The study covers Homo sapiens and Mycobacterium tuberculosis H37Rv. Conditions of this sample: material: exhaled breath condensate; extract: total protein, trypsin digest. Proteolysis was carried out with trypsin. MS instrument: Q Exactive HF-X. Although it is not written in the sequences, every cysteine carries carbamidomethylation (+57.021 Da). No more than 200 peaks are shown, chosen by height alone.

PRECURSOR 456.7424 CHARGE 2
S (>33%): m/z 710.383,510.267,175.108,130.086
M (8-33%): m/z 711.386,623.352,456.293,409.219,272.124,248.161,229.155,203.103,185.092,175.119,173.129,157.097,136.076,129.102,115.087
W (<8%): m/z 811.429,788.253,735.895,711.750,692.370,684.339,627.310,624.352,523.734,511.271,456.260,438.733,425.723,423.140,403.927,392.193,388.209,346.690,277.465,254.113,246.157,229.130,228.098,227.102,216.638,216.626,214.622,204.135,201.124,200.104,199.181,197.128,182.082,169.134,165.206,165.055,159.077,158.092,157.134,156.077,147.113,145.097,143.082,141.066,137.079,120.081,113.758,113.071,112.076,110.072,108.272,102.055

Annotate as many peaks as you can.
175.119,y1 +R
246.157,y2 +A
409.219,y3 +Y
510.267,y4 +T
623.352,y5 +L
710.383,y6 +S
811.429,y7 +T
203.103,b2 +TT
158.092,y1-NH3
229.130,y2-NH3
392.193,y3-NH3
692.370,y6-H2O
346.690,y6-H2O++
185.092,b2-H2O
272.124,b3-H2O
175.108,a2
173.129,internal SL-CO
201.124,internal SL
136.076,Y immonium
137.079,Y immonium 13C
511.271,y4 13C
624.352,y5 13C
711.386,y6 13C

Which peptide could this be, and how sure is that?
#1 TTSLTYAR: confident

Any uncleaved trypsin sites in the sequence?
Missed sites: 0.